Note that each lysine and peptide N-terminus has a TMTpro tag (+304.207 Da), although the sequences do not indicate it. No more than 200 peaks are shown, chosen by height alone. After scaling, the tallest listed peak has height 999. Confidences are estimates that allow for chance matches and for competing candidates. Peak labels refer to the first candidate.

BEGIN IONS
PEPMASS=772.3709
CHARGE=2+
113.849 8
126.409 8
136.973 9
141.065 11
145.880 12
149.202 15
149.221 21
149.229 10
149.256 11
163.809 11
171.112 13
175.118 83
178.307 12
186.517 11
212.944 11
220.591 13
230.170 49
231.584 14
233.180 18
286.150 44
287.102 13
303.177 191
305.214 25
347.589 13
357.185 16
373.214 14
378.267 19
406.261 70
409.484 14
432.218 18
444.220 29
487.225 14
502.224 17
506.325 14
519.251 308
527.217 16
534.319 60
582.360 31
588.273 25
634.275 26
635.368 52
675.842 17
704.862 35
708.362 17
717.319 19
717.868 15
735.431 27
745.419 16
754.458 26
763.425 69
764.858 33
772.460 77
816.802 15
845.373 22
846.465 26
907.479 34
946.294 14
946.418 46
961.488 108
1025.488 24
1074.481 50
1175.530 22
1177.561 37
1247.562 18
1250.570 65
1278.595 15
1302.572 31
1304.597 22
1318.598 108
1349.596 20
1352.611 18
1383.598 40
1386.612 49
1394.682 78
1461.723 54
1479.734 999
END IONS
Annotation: 175.118 y(1), 286.150 y(2)-17, 303.177 y(2), 305.214 whole tag, 378.267 a(1), 406.261 b(1), 432.218 y(3), 502.224 y(4)-17, 506.325 a(2), 519.251 y(4), 534.319 b(2), 634.275 y(5), 635.368 b(3), 717.319 y(6)-64, 735.431 a(4), 745.419 b(4)-18, 763.425 b(4), 845.373 y(7)-64, 846.465 b(5)-64, 946.418 y(8)-64, 961.488 b(6)-64, 1025.488 b(6), 1074.481 y(9)-64, 1177.561 b(8)-64
Candidates, best first:
#1 TQTQM(ox)DSEQR, 99%
Formula: C54[13C]7H103N17[15N]2O25S
Calculated monoisotopic mass: 1542.7269 Da
Precursor mass error: +0.2 ppm
Intensity explained: 38%
Cleavages seen: 9 of 9
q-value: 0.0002
Taxon: Mus musculus
Measured neutral mass: 1542.727 Da

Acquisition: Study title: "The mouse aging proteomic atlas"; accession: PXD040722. This one is from Mus musculus. Proteomic atlas of aging across eight mouse tissues (aorta, brain, heart, kidney, liver, lung, gastrocnemius muscle, abdominal skin) from male mice aged 6, 15, 24 and 30 months, with 4 biological replicates per age. Whole-tissue lysates and, for five tissues, a low-soluble protein-enriched fraction were analysed with TMT16plex labelling, so each multiplexed run combines all ages. The sample: strain: C57BL/6J; genotype: wild type; mixed in run: ages 6, 15, 24 and 30 months. Proteolysis: trypsin. Measurements were performed with Orbitrap Fusion Lumos as the instrument.